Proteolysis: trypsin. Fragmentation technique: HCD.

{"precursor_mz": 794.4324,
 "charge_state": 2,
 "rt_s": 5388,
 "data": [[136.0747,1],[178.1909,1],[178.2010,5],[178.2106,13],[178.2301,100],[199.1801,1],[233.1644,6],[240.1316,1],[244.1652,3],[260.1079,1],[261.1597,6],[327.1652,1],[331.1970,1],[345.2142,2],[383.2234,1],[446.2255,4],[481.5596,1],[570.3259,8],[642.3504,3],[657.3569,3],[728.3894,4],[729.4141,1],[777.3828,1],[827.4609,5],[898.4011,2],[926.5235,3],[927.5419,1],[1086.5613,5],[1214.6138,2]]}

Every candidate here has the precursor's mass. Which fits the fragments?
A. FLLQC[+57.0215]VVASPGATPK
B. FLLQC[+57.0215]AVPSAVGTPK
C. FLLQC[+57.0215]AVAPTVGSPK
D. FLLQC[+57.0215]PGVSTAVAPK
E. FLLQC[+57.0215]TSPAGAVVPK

Option A. Matched b and y ions per candidate: 10 for A, 6 for B, 6 for C, 5 for D and 5 for E.

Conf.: 0.99
What each peak is:
233.1644 a2
244.1652 y2
261.1597 b2
327.1652 internal PGAT
345.2142 y3
570.3259 y6
657.3569 y7
728.3894 y8
827.4609 y9
926.5235 y10
1086.5613 y11
1214.6138 y12